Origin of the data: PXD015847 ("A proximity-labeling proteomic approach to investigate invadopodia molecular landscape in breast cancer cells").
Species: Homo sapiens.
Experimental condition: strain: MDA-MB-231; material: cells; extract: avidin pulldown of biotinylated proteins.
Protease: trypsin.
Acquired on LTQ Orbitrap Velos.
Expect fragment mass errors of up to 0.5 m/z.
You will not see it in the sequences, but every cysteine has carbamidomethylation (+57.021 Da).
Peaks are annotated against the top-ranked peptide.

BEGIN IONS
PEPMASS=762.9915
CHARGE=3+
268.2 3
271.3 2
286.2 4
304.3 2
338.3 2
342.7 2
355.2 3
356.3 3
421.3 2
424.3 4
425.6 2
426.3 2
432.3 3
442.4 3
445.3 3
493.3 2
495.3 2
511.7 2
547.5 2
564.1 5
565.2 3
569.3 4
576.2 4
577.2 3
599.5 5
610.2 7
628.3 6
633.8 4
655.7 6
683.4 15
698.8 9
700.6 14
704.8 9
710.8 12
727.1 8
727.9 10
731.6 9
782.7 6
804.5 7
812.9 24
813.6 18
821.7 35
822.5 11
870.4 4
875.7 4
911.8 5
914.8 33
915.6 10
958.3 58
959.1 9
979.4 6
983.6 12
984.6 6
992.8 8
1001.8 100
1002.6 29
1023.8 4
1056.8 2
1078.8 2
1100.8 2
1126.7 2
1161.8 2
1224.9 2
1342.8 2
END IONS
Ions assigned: 1001.8 y18²⁺ | 958.3 y17²⁺ or b8-NH3 | 821.7 y15²⁺ | 914.8 y16²⁺ | 683.4 y6 | 700.6 y13²⁺ | 710.8 y19³⁺ | 983.6 b18-H2O²⁺ | 704.8 y19-H2O³⁺ | 992.8 b18²⁺ or y18-H2O²⁺ | 628.3 b5-H2O | 564.1 y10²⁺ | 599.5 y11²⁺ | 569.3 y4 | 870.4 b7-H2O | 268.2 b2-H2O | 355.2 b3-H2O | 304.3 y2
Ranked matches:
1. [+42.0106]-DQSSWQNSDASQEVGGHQER | 85%
Modified residues: acetylation on the N-terminus
Calculated monoisotopic mass: 2285.9533 Da
Precursor mass error: -0.3 ppm
Matched intensity: 56%
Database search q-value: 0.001
Source protein: 182 kDa tankyrase-1-binding protein (TNKS1BP1, Q9C0C2)
Location: 1044-1063
Taxon: Homo sapiens
Precursor neutral mass: 2285.953 Da